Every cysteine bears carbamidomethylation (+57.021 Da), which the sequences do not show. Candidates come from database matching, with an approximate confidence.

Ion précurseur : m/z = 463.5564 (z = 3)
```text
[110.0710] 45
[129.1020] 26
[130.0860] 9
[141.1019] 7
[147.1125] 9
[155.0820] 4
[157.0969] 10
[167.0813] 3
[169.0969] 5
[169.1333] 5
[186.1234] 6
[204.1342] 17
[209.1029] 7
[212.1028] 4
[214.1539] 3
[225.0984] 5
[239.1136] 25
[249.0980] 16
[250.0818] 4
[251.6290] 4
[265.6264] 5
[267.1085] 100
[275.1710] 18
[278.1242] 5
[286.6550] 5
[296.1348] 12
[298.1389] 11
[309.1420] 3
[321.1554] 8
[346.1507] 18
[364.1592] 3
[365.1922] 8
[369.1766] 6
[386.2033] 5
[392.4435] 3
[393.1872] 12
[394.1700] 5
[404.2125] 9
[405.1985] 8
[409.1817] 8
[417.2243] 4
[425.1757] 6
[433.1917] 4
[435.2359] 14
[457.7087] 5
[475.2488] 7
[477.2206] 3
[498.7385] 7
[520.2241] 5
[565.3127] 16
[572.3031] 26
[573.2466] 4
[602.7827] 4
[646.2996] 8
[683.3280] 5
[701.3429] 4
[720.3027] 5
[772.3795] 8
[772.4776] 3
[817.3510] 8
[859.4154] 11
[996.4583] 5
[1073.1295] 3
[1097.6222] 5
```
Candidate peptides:
- PSAHHSAEPAEAGK - very high, 99%
Mods: none | Precursor mass error: -0.5 ppm | Neutral mass: 1387.647 Da | Order not shown by the fragments: A3-H4
Ions assigned: 147.1125 is y1, 204.1342 is y2, 275.1710 is y3, 404.2125 is y4, 475.2488 is y5, 572.3031 is y6, 286.6550 is y6++, 701.3429 is y7, 772.3795 is y8, 859.4154 is y9, 498.7385 is y10++, 602.7827 is y12++, 646.2996 is y13++, 393.1872 is b4, 265.6264 is b5++, 309.1420 is b6++, 817.3510 is b8, 409.1817 is b8++, 457.7087 is b9++, 129.1020 is y1-H2O, 130.0860 is y1-NH3, 186.1234 is y2-H2O, 386.2033 is y4-H2O, 683.3280 is y7-H2O, 167.0813 is b2-H2O, 157.0969 is a2, 365.1922 is a4, 141.1019 is int PA-CO, 169.0969 is int PA, 209.1029 is int AH, 225.0984 is int HS, 278.1242 is int SAH-H2O, 296.1348 is int SAH, 298.1389 is int AEP, 369.1766 is int AEPA, 425.1757 is int HSAE, 433.1917 is int SAHH, 110.0710 is immonium H

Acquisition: Taxonomy: Homo sapiens. The sample: clinical group: histologically normal; time: adult; material: B cells; extract: basic reversed-phase peptide fractionation; method: basic reversed-phase fractionation, LTQ Orbitrap Elite; fraction: 12. Fragmentation method: HCD.